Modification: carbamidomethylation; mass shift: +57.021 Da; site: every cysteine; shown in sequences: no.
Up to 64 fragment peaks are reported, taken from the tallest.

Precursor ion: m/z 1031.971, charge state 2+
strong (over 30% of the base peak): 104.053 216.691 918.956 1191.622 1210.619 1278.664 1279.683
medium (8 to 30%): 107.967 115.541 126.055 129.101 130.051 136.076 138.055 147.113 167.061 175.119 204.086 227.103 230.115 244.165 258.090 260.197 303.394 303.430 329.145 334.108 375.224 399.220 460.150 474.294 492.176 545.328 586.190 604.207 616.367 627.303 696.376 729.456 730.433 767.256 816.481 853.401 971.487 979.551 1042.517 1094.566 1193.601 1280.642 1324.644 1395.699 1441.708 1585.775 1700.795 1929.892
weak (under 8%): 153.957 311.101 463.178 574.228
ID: GSMSDGSYSPDYSLAAVDLK (99%)
Calculated mass: 2061.9201 Da
Bond coverage: 15 of 19
Source protein: Dual specificity calcium/calmodulin-dependent 3',5'-cyclic nucleotide phosphodiesterase 1A (PDE1A, P54750)
Order taken from the database: G1-S4, G6-S7
Labelled peaks: y11 at 1191.622; y12 at 1278.664; M immonium at 104.053; y5 at 545.328; y3 at 375.224; y13 at 1441.708; y6 at 616.367; y2 at 260.197; y1 at 147.113; y4 at 474.294; b5-H2O at 460.150; b3-H2O at 258.090; b7-H2O at 604.207; Y immonium at 136.076; y8 at 816.481; y15 at 1585.775; y9 at 979.551; y7 at 729.456; y16 at 1700.795; internal-MSD at 334.108; y10 at 1094.566; b8-H2O at 767.256; y1-H2O at 129.101

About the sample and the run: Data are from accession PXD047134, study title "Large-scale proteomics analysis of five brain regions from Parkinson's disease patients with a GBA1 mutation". Taxonomy: Homo sapiens. Sample conditions: material: brain tissue; clinical group: idiopathic Parkinson's disease. Cleavage enzyme: trypsin. The fragmentation method was HCD, and the measurements were made on Q Exactive HF.